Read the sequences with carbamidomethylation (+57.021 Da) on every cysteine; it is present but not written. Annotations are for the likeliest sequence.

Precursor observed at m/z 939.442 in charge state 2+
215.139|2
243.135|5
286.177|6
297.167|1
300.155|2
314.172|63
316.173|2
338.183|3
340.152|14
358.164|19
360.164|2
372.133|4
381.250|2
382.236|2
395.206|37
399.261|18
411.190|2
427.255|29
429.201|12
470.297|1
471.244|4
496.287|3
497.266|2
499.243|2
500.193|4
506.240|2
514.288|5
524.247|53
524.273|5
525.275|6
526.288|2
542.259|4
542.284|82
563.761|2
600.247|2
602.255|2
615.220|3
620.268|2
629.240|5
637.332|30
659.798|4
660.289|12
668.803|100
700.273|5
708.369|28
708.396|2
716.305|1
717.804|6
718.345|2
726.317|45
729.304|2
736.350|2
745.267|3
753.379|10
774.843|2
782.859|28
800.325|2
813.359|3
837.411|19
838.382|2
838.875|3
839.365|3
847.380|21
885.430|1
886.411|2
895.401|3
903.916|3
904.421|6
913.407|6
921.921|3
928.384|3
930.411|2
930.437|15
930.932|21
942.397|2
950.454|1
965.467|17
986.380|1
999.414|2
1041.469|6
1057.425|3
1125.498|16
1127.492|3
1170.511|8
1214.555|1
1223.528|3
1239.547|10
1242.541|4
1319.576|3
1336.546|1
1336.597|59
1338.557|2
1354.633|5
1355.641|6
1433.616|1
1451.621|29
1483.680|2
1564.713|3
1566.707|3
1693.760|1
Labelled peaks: 215.14 (int. LE-CO) | 243.14 (int. LE) | 286.18 (a3) | 300.16 (int. IEG) | 314.17 (b3) | 338.18 (y2) | 340.15 (int. EID-H2O) | 358.16 (int. EID) | 372.13 (int. PNC) | 395.21 (y3) | 399.26 (a4) | 427.26 (b4) | 471.24 (int. LEID) | 500.19 (int. PNCQ) | 506.24 (y4-H2O) | 514.29 (a5) | 524.25 (y4) | 524.27 (b5-H2O) | 542.28 (b5) | 629.24 (int. PNCQE) | 637.33 (y5) | 659.80 (y11-H2O^2) | 660.29 (y11-NH3^2) | 668.80 (y11^2) | 700.27 (int. PNCQEA) | 708.37 (y6) | 717.80 (y12-NH3^2) | 726.32 (y12^2) | 736.35 (b7-NH3) | 753.38 (b7) | 782.86 (y13^2) | 837.41 (y7) | 838.38 (y14-H2O^2) | 847.38 (y14^2) | 895.40 (b8-H2O) | 903.92 (y15^2) | 904.42 (y15^2 M+1) | 913.41 (b8) | 930.44 (precursor-H2O^2) | 930.93 (precursor-NH3^2) | 965.47 (y8) | 1041.47 (b9) | 1125.50 (y9) | 1170.51 (b10) | 1223.53 (b11-H2O) | 1239.55 (y10) | 1319.58 (y11-NH3) | 1336.60 (y11) | 1354.63 (b12) | 1355.64 (b12 M+1) | 1433.62 (y12-H2O) | 1451.62 (y12) | 1483.68 (b13) | 1564.71 (y13) | 1693.76 (y14)
Possible peptides:
1. ALEIDPNCQEAIEGYR - 99%
Monoisotopic mass: 1876.8625 Da | Cleavages seen: 14 of 15

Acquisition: The sample was obtained from Adineta vaga. The sample: material: whole animal soluble protein extract. Protein digestion was performed with trypsin. Mass spectrometer: timsTOF Pro.